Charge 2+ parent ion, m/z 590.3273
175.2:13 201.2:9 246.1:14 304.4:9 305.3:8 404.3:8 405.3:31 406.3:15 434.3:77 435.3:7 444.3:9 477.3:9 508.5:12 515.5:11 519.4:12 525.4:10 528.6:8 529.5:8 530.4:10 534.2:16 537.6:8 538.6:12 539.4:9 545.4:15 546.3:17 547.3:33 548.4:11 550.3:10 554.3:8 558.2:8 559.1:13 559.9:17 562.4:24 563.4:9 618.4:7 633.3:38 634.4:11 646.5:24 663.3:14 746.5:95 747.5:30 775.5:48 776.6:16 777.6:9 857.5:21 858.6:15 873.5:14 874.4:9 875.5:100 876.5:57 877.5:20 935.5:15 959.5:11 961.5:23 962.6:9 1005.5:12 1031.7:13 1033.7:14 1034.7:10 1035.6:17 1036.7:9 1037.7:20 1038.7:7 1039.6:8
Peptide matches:
* [iTRAQ8plex]-EIVETER, probability 0.50
* [iTRAQ8plex]-ELVETER, probability 0.50
Observed mass: 1178.640 Da
Marked peaks (top candidate):
175.2 y1
405.3 y3
434.3 b1
435.3 b1+i
519.4 a2
534.2 y4
547.3 b2
548.4 b2+i
618.4 a3
633.3 y5
634.4 y5+i
646.5 b3
746.5 y6
747.5 y6+i
775.5 b4
776.6 b4+i
1005.5 b6

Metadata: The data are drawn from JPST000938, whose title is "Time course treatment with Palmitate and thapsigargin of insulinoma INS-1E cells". organism=Rattus rattus. The proteins underwent trypsin digestion. Instrument used: LTQ Orbitrap Velos. Fragmentation used: CID. Fragment m/z values are accurate only to about 0.5.